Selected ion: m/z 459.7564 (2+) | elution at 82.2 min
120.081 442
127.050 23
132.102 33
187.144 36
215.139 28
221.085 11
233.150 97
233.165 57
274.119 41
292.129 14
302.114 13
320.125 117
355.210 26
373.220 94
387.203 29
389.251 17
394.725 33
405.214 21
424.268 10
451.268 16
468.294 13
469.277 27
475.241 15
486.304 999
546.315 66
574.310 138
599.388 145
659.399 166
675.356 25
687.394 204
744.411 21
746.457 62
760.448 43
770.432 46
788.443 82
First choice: GDFLPTRL, confident
Elemental formula: C42H67N11O12 | Calculated monoisotopic mass: 917.4971 Da | Precursor mass error: +1.3 ppm | Explained intensity: 59% | Cleavages seen: 5 of 7 | Measured neutral mass: 917.498 Da | Residues the ladder does not order: G1-D2, T6-R7
Peak identities: 120.081 Imm-F | 132.102 y1 | 292.129 a3 | 302.114 b3-H2O | 320.125 b3 | 355.210 internal PTR | 389.251 y3 | 468.294 y4-H2O | 469.277 y4-NH3 | 486.304 y4 | 599.388 y5 | 746.457 y6

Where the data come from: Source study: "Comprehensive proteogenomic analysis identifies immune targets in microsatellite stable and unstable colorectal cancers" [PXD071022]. The specimen is from Homo sapiens. Peptides analyzed as is, no protease digest. The instrument was Orbitrap Ascend.